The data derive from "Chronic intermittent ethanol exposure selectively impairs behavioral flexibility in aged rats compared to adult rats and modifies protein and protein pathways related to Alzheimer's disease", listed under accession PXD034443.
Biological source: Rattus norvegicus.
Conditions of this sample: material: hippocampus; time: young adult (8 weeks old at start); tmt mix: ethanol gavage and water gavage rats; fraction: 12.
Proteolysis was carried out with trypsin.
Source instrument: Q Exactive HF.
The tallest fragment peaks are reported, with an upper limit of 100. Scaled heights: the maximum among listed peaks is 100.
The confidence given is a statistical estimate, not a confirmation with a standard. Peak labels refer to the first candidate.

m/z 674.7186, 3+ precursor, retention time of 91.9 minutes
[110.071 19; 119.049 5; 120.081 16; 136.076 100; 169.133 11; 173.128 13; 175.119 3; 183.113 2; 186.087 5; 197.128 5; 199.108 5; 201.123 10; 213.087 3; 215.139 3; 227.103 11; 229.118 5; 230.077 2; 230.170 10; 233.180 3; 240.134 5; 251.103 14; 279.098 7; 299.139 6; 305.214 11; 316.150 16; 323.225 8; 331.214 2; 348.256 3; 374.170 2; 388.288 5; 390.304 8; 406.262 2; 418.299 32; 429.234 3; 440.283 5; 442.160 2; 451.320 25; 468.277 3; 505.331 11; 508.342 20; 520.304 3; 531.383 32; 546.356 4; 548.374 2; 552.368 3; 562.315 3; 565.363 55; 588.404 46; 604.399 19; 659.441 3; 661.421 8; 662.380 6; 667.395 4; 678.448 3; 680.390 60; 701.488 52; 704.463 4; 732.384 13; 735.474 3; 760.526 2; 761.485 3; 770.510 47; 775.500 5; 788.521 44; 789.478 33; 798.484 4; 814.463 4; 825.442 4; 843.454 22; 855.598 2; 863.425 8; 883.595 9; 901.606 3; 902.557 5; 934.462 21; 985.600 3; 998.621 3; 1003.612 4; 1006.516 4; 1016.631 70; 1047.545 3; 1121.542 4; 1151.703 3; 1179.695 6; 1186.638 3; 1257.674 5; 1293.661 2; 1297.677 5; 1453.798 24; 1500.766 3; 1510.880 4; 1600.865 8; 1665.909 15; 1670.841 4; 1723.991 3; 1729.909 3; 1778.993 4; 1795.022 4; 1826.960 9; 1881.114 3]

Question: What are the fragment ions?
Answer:
Imm-Y 136.076
internal LS-CO 173.128
internal LS-H2O 183.113
internal LS 201.123
internal ID 229.118
internal DGG 230.077
internal DY-CO 251.103
internal DY 279.098
whole tag 305.214
internal SID 316.150
a1 390.304
b1 418.299
internal LSID 429.234
internal DYY 442.160
y1 451.320
y2 508.342
b2 531.383
y3 565.363
b3 588.404
y4-H2O 662.380
y4 680.390
b4 701.488
a5 760.526
b5-H2O 770.510
b5 788.521
y5-H2O 825.442
y5 843.454
b6-H2O 883.595
b6 901.606
b7-H2O 998.621
y6 1006.516
b7 1016.631
y7 1121.542
a8 1151.703
b8 1179.695

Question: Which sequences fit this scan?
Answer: [TMTpro]-LIGLSIDYYDGGK[TMTpro] (prob. 99%)

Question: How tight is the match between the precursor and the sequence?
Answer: Error +0.5 ppm vs. calculated m/z 674.7183.

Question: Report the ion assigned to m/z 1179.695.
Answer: That peak, m/z 1179.695, is b8: the first 8 residues (LIGLSIDY), charge 1+.

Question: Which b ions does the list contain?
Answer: b1, b2, b3, b4, b5, b6, b7 and b8.